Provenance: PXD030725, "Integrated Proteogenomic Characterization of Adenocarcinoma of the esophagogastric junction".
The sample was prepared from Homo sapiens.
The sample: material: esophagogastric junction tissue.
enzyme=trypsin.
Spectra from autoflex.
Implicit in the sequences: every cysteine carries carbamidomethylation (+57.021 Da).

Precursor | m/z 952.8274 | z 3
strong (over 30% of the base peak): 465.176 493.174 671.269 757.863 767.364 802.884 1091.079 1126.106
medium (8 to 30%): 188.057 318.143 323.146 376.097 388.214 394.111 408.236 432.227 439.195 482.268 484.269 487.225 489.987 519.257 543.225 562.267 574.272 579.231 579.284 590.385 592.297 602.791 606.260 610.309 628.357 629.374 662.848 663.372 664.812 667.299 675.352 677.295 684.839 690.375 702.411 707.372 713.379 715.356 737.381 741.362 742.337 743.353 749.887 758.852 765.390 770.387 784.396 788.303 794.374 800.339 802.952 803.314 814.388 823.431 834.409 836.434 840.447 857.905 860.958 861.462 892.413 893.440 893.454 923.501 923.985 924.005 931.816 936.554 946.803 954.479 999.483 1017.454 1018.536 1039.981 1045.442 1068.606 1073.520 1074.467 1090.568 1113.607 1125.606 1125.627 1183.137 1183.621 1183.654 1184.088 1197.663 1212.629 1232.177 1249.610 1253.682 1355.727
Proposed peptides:
* MM(+15.99)DVLAPHVHGQSLAGAGGGGFLYLLTK, 50%
* M(+15.99)MDVLAPHVHGQSLAGAGGGGFLYLLTK, 40%
The site of the modification is ambiguous.
Protein match: L-fucose kinase (FCSK, Q8N0W3)
Protein positions: 1008-1035
Protein's organism: Homo sapiens
Precursor neutral mass: 2855.460 Da
Matched peaks, taking the likeliest candidate: 323.146 = int. HGQ | 376.097 = b3-H2O+ | 394.111 = b3+ | 493.174 = b4+ | 574.272 = b10++ | 602.791 = b11++ | 606.260 = b5+ | 677.295 = b6+ | 757.863 = b14-H2O++ | 857.905 = b17-NH3++ | 923.985 = y19++ | 936.554 = y8-H2O+ | 946.803 = p-H2O+++ | 1068.606 = y10+ | 1090.568 = y22++ | 1125.627 = y11+ | 1126.106 = y23++ | 1232.177 = y25++ | 1253.682 = y13+